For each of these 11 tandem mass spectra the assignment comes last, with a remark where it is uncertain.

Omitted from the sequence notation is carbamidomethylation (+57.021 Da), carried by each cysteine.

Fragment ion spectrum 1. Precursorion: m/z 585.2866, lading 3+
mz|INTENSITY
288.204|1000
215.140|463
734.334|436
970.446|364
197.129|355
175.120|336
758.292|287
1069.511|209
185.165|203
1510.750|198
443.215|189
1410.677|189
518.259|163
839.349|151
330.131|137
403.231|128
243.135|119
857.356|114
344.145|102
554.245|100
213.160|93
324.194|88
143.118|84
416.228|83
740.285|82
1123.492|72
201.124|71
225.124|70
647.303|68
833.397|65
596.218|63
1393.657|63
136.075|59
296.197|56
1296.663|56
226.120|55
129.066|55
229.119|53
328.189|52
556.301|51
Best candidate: ELVDDIVLVSEDDIR plus an aluminium ion in place of three protons (+23.958 Da), site not determined, good
What each peak is:
288.204	y2
215.140	a2
734.334	y6
175.120	y1
185.165	int. LV-CO
518.259	y4
403.231	y3
243.135	b2
344.145	int. DDI
213.160	int. LV
324.194	b3-H2O
201.124	int. DI-CO
225.124	b2-H2O
647.303	y5
833.397	y7
596.218	b5
229.119	int. DI
328.189	int. LVD

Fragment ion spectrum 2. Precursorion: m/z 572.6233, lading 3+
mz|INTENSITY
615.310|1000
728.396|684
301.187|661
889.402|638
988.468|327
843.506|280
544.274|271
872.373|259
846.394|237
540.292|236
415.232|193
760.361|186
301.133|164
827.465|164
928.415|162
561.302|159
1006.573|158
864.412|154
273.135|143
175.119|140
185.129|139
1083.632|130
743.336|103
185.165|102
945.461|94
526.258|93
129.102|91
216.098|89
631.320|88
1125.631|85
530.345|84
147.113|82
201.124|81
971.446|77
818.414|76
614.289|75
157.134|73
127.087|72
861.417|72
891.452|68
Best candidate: SRDK[+43.0058]TEEVIAENPGK, good
Modifications: carbamylation on K4
Calculated monoisotopic mass: 1714.8486 Da
What each peak is:
615.310	y6
728.396	y7
301.187	y3
889.402	b7
988.468	b8
544.274	y5
872.373	b7-NH3
415.232	y4
760.361	b6
827.465	y8
185.129	int. IA
743.336	b6-NH3
526.258	y5-H2O
129.102	y1-H2O
631.320	b5
147.113	y1
971.446	b8-NH3
614.289	b5-NH3
157.134	int. IA-CO

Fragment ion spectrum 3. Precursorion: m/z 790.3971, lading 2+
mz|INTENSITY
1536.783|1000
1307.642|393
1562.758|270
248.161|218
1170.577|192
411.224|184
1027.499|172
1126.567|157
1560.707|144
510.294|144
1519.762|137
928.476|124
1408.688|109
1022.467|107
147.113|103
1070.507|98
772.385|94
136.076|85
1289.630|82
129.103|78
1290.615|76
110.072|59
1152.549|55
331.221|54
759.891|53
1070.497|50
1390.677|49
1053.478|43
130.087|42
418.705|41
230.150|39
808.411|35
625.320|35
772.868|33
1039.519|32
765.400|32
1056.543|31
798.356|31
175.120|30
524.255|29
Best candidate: [+43.0058]-KTHNQGVFDVYTK, tentative; else K[+43.0058]THNQGVFDVYTK, tentative
The peaks do not settle the modification site.
What each peak is (best match):
1307.642	y11
248.161	y2
1170.577	y10
411.224	y3
510.294	y4
928.476	y8
1408.688	y12
147.113	y1
772.385	y6
136.076	Y immonium
1289.630	y11-H2O
129.103	y1-H2O
1290.615	y11-NH3
110.072	H immonium
1152.549	b10-NH3
1070.497	b9
1390.677	y12-H2O
1053.478	b9-NH3
130.087	y1-NH3
230.150	y2-H2O
808.411	b7
625.320	y5
1039.519	y9-NH3
1056.543	y9
524.255	b4

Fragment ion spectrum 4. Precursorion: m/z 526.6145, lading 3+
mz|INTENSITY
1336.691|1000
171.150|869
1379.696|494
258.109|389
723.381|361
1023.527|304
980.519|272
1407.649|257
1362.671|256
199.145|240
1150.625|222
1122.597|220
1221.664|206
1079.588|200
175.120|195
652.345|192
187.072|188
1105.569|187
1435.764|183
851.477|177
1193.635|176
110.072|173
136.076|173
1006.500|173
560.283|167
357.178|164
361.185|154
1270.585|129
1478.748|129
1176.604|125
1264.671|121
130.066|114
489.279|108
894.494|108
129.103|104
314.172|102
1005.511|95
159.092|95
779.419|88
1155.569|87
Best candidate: VVDAAVEK[+43.0058]AYKGER, good
Modifications: carbamylation on K8
Calculated monoisotopic mass: 1576.8209 Da
What each peak is:
171.150	a2
1379.696	y12
258.109	int. DAA
723.381	y6
1023.527	y8
1362.671	y12-NH3
199.145	b2
1122.597	y9
175.120	y1
652.345	y5
187.072	int. DA
1105.569	y9-NH3
1193.635	y10
136.076	Y immonium
1006.500	y8-NH3
357.178	int. VDAA
361.185	y3
1176.604	y10-NH3
1264.671	y11
489.279	y4
314.172	b3
1005.511	y8-H2O

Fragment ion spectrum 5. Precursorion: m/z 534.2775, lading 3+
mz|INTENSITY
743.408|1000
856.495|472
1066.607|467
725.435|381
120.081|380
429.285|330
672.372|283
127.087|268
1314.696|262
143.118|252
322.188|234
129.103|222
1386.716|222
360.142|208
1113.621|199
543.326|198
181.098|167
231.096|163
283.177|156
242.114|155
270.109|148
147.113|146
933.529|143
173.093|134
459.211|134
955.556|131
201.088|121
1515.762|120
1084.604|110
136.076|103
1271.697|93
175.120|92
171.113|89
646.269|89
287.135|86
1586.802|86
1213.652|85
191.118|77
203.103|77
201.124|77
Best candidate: DK[+43.0058]TEEVIAENPGKK, fair; else [+43.0058]-DKTEEVIAENPGKK, speculative
The peaks do not settle the modification site.
What each peak is (best match):
743.408	y7
856.495	y8
1066.607	y10-H2O
429.285	y4
672.372	y6
1314.696	y12
129.103	y1-H2O
360.142	int. TEE
543.326	y5
231.096	int. TE
283.177	int. PGK
270.109	b2-NH3
147.113	y1
173.093	int. AE-CO
459.211	int. TEEV
955.556	y9
201.088	int. AE
1084.604	y10
646.269	b5
287.135	b2
1213.652	y11
203.103	int. TE-CO

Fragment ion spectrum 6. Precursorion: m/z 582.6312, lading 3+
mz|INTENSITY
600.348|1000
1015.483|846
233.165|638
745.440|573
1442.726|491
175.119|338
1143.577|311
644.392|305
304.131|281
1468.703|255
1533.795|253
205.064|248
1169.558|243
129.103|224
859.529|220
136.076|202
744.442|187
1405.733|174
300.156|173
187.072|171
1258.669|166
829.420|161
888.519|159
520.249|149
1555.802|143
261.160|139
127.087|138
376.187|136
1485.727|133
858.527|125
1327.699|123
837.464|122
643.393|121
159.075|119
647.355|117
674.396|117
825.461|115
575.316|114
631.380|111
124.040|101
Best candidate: unknown

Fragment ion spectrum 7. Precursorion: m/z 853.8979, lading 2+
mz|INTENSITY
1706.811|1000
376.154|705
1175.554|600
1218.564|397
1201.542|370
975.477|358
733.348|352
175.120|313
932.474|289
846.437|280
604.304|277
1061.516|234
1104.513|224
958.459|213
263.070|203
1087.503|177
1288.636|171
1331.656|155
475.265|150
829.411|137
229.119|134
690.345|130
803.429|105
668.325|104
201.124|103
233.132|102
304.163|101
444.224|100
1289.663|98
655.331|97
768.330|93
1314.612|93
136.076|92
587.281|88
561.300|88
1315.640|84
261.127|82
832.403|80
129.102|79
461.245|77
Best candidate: LDM[+15.9949]LNEELEEK[+43.0058]ER, good
Modifications: oxidation on M3 and carbamylation on K11
Calculated monoisotopic mass: 1705.7829 Da
What each peak is:
376.154	b3
1218.564	y9
1201.542	y9-NH3
975.477	y7
733.348	y5
175.120	y1
846.437	y6
604.304	y4
1104.513	y8
958.459	y7-NH3
263.070	int. DM[+15.9949]
1087.503	y8-NH3
1331.656	y10
475.265	y3
829.411	y6-NH3
229.119	b2
668.325	b6-CH4SO
201.124	a2
233.132	int. M[+15.9949]L-CO
304.163	y2
1314.612	y10-NH3
587.281	y4-NH3
261.127	int. M[+15.9949]L

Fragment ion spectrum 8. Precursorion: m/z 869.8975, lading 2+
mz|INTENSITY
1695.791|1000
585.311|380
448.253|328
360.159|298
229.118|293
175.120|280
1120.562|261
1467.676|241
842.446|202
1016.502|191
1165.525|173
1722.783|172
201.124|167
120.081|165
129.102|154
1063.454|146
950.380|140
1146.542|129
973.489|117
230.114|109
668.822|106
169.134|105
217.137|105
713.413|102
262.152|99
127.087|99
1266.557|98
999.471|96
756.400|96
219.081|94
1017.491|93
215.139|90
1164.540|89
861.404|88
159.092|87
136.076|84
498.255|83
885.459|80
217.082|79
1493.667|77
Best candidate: no confident match

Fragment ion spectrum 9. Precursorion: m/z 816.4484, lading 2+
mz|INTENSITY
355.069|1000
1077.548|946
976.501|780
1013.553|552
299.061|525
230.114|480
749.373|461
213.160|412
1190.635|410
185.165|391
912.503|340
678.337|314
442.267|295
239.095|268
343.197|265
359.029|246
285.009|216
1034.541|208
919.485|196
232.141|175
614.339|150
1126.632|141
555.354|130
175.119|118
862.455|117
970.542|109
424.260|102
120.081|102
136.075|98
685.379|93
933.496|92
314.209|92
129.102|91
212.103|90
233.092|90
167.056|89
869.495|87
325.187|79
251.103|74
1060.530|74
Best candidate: VITQLTGGLAGM[+15.9949]AK[+43.0058]GR, good
Modifications: oxidation on M12 and carbamylation on K14
Calculated monoisotopic mass: 1630.8825 Da
What each peak is:
1077.548	y11
976.501	y10
1013.553	y11-CH4SO
230.114	int. TQ
749.373	y7
213.160	b2
1190.635	y12
185.165	a2
912.503	y10-CH4SO
678.337	y6
442.267	b4
343.197	int. ITQ
919.485	y9
232.141	y2
614.339	y6-CH4SO
1126.632	y12-CH4SO
555.354	b5
175.119	y1
862.455	y8
424.260	b4-H2O
685.379	y7-CH4SO
314.209	b3
212.103	int. TQ-H2O
325.187	int. ITQ-H2O
1060.530	y11-NH3

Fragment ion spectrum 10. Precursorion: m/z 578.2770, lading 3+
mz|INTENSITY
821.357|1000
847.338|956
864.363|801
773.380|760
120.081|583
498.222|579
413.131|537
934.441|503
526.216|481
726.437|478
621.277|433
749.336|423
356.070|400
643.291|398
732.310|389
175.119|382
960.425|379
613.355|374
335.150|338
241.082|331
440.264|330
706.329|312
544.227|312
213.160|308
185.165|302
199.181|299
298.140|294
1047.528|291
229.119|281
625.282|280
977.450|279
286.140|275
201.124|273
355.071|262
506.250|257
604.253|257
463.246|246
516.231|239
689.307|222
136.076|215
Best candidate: EEDGIVLIDQDK[+43.0058]CR, good
Modifications: carbamylation on K12
Calculated monoisotopic mass: 1731.8098 Da
What each peak is:
847.338	y6-NH3
864.363	y6
413.131	b4-H2O
526.216	b5-H2O
621.277	y4
749.336	y5
643.291	b6
732.310	y5-NH3
175.119	y1
960.425	y7-NH3
335.150	y2
241.082	b2-H2O
544.227	b5
213.160	int. IV
185.165	int. IV-CO
229.119	int. ID
625.282	b6-H2O
977.450	y7
286.140	int. DGI
201.124	int. ID-CO
506.250	y3
604.253	y4-NH3
516.231	a5

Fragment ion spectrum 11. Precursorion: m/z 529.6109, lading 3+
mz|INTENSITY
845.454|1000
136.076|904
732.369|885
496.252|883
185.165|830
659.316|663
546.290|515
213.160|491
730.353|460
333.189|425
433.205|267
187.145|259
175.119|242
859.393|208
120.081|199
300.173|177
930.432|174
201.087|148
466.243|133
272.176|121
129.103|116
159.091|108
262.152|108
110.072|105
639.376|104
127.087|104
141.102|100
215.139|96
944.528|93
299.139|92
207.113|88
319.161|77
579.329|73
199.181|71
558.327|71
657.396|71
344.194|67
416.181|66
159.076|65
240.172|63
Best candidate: TLTK[+43.0058]AVAEAYYASR, good
Modifications: carbamylation on K4
Calculated monoisotopic mass: 1585.8100 Da
What each peak is:
136.076	Y immonium
496.252	y4
659.316	y5
546.290	b10++
730.353	y6
333.189	y3
187.145	a2
175.119	y1
859.393	y7
930.432	y8
201.087	int. AE
262.152	y2
215.139	b2
558.327	b5
657.396	b6
344.194	int. TK[+43.0058]A
159.076	int. AS

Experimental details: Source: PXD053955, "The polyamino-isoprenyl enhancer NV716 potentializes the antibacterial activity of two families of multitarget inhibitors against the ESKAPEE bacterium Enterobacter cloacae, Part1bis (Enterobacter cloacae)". The sample analysed here came from Enterobacter cloacae. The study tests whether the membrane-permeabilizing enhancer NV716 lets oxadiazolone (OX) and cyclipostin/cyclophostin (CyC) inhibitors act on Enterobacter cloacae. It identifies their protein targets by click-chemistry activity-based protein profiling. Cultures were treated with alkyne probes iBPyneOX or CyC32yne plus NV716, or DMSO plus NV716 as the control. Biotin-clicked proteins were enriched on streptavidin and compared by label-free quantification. For digestion, trypsin was used. Acquisition instrument: Q Exactive Plus. Peaks come from MaxQuant's processed lists, in which most multiply charged fragments are given as 1+.